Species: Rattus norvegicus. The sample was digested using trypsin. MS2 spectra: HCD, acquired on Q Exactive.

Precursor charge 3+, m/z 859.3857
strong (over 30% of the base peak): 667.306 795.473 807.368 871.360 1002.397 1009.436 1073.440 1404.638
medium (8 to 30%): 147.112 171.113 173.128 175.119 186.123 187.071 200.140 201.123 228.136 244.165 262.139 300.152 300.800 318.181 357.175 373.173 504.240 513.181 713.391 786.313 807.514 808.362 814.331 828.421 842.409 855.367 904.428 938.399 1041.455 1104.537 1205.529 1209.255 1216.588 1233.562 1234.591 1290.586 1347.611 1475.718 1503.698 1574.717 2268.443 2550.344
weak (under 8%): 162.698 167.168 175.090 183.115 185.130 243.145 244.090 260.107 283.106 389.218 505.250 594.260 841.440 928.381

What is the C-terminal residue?
It is lysine (K).

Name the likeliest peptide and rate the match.
1) VTYLVHDFEEGGGVAMGM[Oxidation]YNQDK, fairly confident, 95%

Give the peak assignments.
147.11 -> y1; 171.11 -> internal-VA; 173.13 -> a2; 183.12 -> b2-H2O; 187.07 -> internal-EG; 201.12 -> b2; 244.09 -> internal-QD; 260.11 -> internal-AMG; 262.14 -> y2; 373.17 -> y3-NH3; 504.24 -> y4; 667.31 -> y5; 713.39 -> b6; 814.33 -> y6; 828.42 -> b7; 871.36 -> y7; 938.40 -> y8-CH4SO; 1002.40 -> y8; 1009.44 -> y9-CH4SO; 1041.46 -> y19-H2O++; 1073.44 -> y9; 1104.54 -> b9; 1233.56 -> b10; 1290.59 -> b11; 1347.61 -> b12; 1404.64 -> b13; 1475.72 -> a14; 1503.70 -> b14; 1574.72 -> b15

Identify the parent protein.
Isocitrate dehydrogenase [NADP] cytoplasmic (Idh1, P41562), residues 165 to 187; the same sequence is also encoded elsewhere (other genes: 1).